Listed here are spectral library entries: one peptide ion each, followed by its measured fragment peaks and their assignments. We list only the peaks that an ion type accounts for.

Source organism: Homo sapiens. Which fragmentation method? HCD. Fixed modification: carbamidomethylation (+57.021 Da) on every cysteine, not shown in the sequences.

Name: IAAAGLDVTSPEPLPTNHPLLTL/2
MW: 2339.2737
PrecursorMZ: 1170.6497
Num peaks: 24
183.1500 33 internal PL-CO
185.1286 30 b2
211.1434 35 internal PL
256.1647 73 b3
271.1387 32 internal AAAG
286.1383 35 internal GLD
313.1848 80 internal AAGL
324.2280 48 internal PLL
356.2291 62 a5
357.1758 67 internal AGLD
384.2240 204 b5
497.3093 75 b6
556.3651 46 y5
612.3362 242 b7
711.4010 166 b8
794.4390 61 b9-H2O
881.4740 155 b10-H2O
1005.5717 412 y9
1215.7052 381 y11
1441.8033 999 y13
1528.8336 512 y14
1629.8865 514 y15
1728.9637 60 y16
1843.9718 278 y17
Confidence: 99%